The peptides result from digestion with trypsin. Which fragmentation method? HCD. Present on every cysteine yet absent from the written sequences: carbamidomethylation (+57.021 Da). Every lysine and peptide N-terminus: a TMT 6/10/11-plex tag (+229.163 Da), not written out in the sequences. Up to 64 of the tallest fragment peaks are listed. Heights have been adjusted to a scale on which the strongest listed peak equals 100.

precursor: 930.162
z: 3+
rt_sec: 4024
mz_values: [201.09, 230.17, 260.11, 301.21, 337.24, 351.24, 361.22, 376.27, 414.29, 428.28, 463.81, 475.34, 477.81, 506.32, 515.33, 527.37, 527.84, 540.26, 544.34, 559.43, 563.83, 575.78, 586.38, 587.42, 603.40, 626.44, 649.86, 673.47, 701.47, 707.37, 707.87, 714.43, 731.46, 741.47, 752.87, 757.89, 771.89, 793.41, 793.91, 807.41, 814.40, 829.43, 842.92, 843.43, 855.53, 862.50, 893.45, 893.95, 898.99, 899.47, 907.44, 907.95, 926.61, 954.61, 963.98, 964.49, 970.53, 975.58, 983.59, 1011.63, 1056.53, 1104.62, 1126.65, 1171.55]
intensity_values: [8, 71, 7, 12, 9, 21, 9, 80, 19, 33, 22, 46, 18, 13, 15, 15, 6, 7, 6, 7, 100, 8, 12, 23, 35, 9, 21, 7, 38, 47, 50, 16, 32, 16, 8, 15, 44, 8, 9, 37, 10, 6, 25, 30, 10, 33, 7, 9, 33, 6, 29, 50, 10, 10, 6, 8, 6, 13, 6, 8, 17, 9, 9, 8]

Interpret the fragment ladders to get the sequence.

For precursor m/z 930.162 and charge 3+: neutral mass 2787.464 Da.

y series, reading in from the C-terminus, initial value water plus a proton (19.018):
y1 376.27: +357.25 = K(+229.16)
y2 475.34: +99.07 = V
y3 603.40: +128.06 = Q
y4 731.46: +128.06 = Q
y5 862.50: +131.04 = M
y6 975.58: +113.08 = L/I
y7 1104.62: +129.04 = E
From: last y ion; to: whole peptide (MH+); difference: 1683.85 = a gap (residues unknown)

b ladder, read from the N-terminal end, beginning with a proton (1.007):
b1 587.42: +586.41 = K(+229.16) with the terminal +229.16
b2 701.47: +114.05 = N
b4 855.53: +154.06 = perhaps G + P (order unknown)
b5 954.61: +99.08 = V
b6 1011.63: +57.02 = G
b7 1126.65: +115.02 = possibly D

Between the cleavages of b 1126.65 and y 1104.62, by the precursor mass: 558.21 = a gap (residues unknown)

Result: KN<154.06>VG<115.02><558.21>ELMQQVK, incomplete where a mass is shown. Each L may be isoleucine.

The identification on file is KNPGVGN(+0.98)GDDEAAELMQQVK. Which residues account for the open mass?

154.06: PG, 154.074 by calculation
115.02: N(+0.98), 115.027 by calculation
558.21: GDDEAA, 558.192 by calculation
Peptide mass: 2787.468 Da (calculated).

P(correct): 0.99
Identified fragments: 201.09 internal-EA, 230.17 tag ion, 260.11 internal-MQ, 351.24 b2^2, 376.27 y1, 428.28 b4^2, 475.34 y2, 477.81 b5^2, 506.32 b6^2, 559.43 a1, 563.83 b7^2, 586.38 y3-NH3, 587.42 b1, 603.40 y3, 649.86 b9^2, 673.47 a2, 701.47 b2, 707.37 b10^2, 707.87 b10^2 M+1, 714.43 y4-NH3, 731.46 y4, 771.89 b11^2, 807.41 b12^2, 842.92 b13^2, 843.43 b13^2 M+1, 855.53 b4, 862.50 y5, 907.44 b14^2, 907.95 b14^2 M+1, 926.61 a5, 954.61 b5, 963.98 b15^2, 964.49 b15^2 M+1, 975.58 y6, 1011.63 b6, 1104.62 y7, 1126.65 b7